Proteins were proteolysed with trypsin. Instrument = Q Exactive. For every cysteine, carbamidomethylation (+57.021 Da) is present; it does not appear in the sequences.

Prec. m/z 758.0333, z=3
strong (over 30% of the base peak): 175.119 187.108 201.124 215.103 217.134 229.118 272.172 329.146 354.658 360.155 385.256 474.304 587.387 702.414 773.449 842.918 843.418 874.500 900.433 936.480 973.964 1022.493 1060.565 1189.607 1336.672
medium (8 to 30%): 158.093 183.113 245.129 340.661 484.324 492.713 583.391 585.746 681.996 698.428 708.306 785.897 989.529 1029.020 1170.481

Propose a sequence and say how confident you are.
IDPFDGGPHFEADTADISLVR, probability 99%

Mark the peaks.
158.093  y1-NH3+
175.119  y1+
201.124  a2+
217.134  PF-CO internal
229.118  b2+
245.129  PF internal
360.155  DPF internal
474.304  y4+
587.387  y5+
681.996  y19+++
702.414  y6+
773.449  y7+
785.897  y14++
842.918  y16++
843.418  y16++ 13C
874.500  y8+
900.433  y17++
973.964  y18++
989.529  y9+
1022.493  y19++
1060.565  y10+
1189.607  y11+
1336.672  y12+